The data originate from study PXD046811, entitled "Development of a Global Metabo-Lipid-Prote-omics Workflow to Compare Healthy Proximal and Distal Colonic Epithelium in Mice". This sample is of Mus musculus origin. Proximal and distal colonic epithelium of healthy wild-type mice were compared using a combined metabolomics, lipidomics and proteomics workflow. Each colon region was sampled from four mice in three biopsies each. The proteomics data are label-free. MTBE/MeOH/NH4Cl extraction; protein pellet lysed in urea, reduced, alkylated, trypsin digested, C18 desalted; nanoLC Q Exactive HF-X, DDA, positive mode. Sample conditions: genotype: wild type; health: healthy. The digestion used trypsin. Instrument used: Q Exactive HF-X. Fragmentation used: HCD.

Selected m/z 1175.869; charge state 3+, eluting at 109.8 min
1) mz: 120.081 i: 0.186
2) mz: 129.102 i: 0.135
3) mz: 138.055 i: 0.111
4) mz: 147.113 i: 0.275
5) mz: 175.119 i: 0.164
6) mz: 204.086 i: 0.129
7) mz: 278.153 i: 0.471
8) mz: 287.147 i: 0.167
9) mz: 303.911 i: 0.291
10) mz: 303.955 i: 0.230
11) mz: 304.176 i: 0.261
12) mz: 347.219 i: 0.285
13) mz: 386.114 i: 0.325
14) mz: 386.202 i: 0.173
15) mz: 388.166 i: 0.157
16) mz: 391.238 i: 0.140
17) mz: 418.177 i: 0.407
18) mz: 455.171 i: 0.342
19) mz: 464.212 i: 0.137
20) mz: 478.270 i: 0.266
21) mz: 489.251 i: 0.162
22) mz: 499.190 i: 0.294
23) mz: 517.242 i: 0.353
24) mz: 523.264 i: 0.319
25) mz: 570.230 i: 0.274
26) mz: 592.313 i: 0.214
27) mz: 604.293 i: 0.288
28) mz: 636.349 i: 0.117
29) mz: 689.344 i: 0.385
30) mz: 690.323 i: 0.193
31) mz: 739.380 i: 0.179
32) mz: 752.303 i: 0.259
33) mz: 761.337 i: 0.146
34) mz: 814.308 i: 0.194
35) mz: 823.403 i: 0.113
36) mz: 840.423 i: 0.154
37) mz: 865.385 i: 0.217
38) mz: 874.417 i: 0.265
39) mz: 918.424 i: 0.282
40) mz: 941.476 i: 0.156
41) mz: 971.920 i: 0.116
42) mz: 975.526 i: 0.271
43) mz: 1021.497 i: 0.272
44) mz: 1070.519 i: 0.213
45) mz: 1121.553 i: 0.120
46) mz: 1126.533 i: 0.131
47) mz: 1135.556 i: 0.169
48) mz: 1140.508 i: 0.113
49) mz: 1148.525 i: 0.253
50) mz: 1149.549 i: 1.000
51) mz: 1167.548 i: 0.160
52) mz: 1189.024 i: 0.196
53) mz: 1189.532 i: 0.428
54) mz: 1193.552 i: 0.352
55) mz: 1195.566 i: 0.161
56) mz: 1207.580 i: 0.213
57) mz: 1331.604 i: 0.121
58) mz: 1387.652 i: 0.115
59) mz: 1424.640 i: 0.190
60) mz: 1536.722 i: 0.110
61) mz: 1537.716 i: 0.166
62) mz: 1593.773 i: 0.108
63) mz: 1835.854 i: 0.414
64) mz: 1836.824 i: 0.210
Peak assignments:
120.081,immonium F
129.102,y(1)-H2O
147.113,y(1)
278.153,y(2)
287.147,b(2)-NH3
304.176,b(2)
391.238,y(3)
464.212,b(3)
478.270,y(4)
592.313,y(5)
604.293,y(10)(2+)
689.344,y(12)(2+)
739.380,y(6)
761.337,b(6)
823.403,y(7)-NH3
840.423,y(7)
874.417,b(7)
941.476,y(8)
1021.497,b(8)
1070.519,y(9)
1121.553,a(9)
1140.508,y(20)(2+)
1149.549,b(9)
1189.024,y(21)(2+)
1189.532,y(21)(2+) isotope
1207.580,y(10)
1593.773,b(13)
Interpretation: FRC(+57.02)PEALFQPSFLGMESC(+47.98)GIHETTFNSIMK (moderate, 80%) / other (very weak, 20%)
Precursor neutral mass: 3524.585 Da